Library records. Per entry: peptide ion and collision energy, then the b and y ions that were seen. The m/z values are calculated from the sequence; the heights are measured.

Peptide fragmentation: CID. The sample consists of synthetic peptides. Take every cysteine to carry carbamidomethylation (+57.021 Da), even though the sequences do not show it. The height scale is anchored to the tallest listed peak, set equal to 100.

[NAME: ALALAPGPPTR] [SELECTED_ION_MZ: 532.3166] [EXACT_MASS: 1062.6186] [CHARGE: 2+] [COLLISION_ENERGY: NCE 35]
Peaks
{185.128, 5%} = b_2
{256.166, 14%} = b_3
{312.677, 4%} = y_6(2+)
{348.195, 2%} = y_7(2+)
{369.250, 13%} = b_4
{440.287, 85%} = b_5
{470.272, 5%} = y_4
{537.340, 1%} = b_6
{594.361, 3%} = b_7
{624.346, 100%} = y_6
{695.383, 36%} = y_7
{808.468, 10%} = y_8
{879.505, 13%} = y_9

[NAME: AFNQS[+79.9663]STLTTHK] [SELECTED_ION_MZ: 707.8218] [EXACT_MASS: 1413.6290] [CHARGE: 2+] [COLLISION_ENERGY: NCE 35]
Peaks
{219.113, 7%} = b_2
{284.172, 17%} = y_2
{333.156, 31%} = b_3
{350.703, 2%} = y_6(2+)
{385.219, 49%} = y_3
{394.219, 2%} = y_7(2+)
{461.214, 19%} = b_4
{477.718, 9%} = y_8(2+)
{486.267, 45%} = y_4
{541.748, 35%} = y_9(2+)
{599.351, 100%} = y_5
{628.213, 16%} = b_5
{634.769, 31%} = b_11(2+)
{672.303, 31%} = y_11(2+)
{700.399, 43%} = y_6
{715.245, 5%} = b_6
{787.431, 44%} = y_7
{816.292, 20%} = b_7
{929.376, 14%} = b_8
{954.429, 20%} = y_8
{1030.424, 4%} = b_9
{1082.488, 9%} = y_9
{1196.531, 7%} = y_10
{1268.531, 14%} = b_11

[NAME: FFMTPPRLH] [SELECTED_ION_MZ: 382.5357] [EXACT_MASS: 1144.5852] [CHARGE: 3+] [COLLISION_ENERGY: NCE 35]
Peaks
{156.077, 1%} = y_1
{295.144, 33%} = b_2
{310.187, 60%} = y_5(2+)
{360.711, 16%} = y_6(2+)
{426.185, 100%} = b_3
{499.766, 21%} = y_8(2+)
{522.315, 5%} = y_4
{619.367, 19%} = y_5
{720.415, 3%} = y_6